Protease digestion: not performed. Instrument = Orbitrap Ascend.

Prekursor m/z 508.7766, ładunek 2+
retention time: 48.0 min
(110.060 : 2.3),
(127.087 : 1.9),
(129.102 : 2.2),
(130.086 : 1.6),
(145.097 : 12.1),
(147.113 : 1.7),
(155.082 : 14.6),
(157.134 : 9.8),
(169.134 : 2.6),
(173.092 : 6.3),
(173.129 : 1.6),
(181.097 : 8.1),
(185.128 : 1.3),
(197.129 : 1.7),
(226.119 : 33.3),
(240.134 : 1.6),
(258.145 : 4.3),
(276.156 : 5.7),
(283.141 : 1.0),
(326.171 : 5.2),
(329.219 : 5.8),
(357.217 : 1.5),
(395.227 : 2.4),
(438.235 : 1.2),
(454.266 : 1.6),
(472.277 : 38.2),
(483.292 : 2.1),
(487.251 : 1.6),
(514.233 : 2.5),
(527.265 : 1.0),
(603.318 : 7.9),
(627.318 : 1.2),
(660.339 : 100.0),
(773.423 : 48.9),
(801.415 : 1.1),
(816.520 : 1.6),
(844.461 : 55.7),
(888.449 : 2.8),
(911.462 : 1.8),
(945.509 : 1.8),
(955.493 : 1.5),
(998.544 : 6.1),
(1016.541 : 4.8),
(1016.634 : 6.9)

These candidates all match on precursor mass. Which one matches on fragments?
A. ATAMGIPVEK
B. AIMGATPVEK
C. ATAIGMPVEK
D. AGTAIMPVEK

C; ATAIGMPVEK. Per candidate, the matched b and y ions number 7 for A, 5 for B, 10 for C and 5 for D.

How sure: firm, 99%
What each peak is: {"y1": 147.113, "y2": 276.156, "y4": 472.277, "y5": 603.318, "y6": 660.339, "y7": 773.423, "y8": 844.461, "y9": 945.509, "b2": 173.092, "b4": 357.217, "y1-H2O": 129.102, "y1-NH3": 130.086, "y2-H2O": 258.145, "y4-H2O": 454.266, "b2-H2O": 155.082, "b3-H2O": 226.119, "b6-H2O": 527.265, "a2": 145.097, "a4": 329.219, "precursor": 1016.541, "int AI-CO": 157.134, "int PV-CO": 169.134, "int AI": 185.128, "int PV": 197.129, "int PVE": 326.171}